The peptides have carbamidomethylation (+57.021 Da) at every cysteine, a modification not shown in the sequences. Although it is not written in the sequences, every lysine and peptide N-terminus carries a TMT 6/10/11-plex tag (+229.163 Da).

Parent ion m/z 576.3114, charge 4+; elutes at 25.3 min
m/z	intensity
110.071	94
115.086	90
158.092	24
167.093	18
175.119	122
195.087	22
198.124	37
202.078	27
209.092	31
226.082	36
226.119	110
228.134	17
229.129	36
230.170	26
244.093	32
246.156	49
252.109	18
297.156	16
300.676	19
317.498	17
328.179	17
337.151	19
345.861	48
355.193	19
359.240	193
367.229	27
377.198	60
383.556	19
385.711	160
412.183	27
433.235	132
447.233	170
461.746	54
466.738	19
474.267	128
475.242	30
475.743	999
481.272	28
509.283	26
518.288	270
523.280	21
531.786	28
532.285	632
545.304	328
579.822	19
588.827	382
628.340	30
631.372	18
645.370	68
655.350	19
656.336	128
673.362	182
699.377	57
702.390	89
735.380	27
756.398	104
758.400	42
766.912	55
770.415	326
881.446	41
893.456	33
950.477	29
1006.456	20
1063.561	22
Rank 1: HNFAGHGIIINEPQADIAR
Chance of being right: 99%
PTMs: only the fixed ones | Theoretical neutral mass: 2301.2181 Da | Precursor mass error: -0.7 ppm | Share of listed intensity explained: 86% | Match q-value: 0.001
Explained peaks: 110.071 H immonium | 158.092 y1-NH3 | 167.093 internal GH-CO | 175.119 y1 | 195.087 internal GH | 198.124 internal PQ-CO | 226.082 internal NE-H2O | 226.119 internal PQ | 228.134 internal IN | 229.129 y2-NH3 | 230.170 whole tag | 244.093 internal NE | 246.156 y2 | 252.109 internal GHG | 297.156 internal PQA | 317.498 b7^3+ | 328.179 y6-H2O^2+ | 355.193 b8^3+ | 359.240 y3 | 367.229 b1 | 377.198 y7-NH3^2+ | 385.711 y7^2+ | 412.183 internal PQAD | 447.233 b6^2+ | 466.738 b7-H2O^2+ | 474.267 y4 | 475.743 b7^2+ | 481.272 b2 | 523.280 b8-H2O^2+ | 532.285 b8^2+ | 545.304 y5 | 579.822 b9-H2O^2+ | 588.827 b9^2+ | 628.340 b3 | 645.370 b10^2+ | 655.350 y6-H2O | 656.336 y6-NH3 | 673.362 y6 | 699.377 b4 | 702.390 b11^2+ | 756.398 b5 | 758.400 b12-NH3^2+ | 766.912 b12^2+ | 770.415 y7 | 881.446 y8-H2O | 893.456 b6 | 950.477 b7 | 1063.561 b8

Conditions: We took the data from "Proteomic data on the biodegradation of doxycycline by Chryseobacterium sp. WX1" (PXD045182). Biological source: Chryseobacterium sp. P567. Digestion was done with trypsin. Instrument and fragmentation method: Orbitrap Exploris 480, HCD.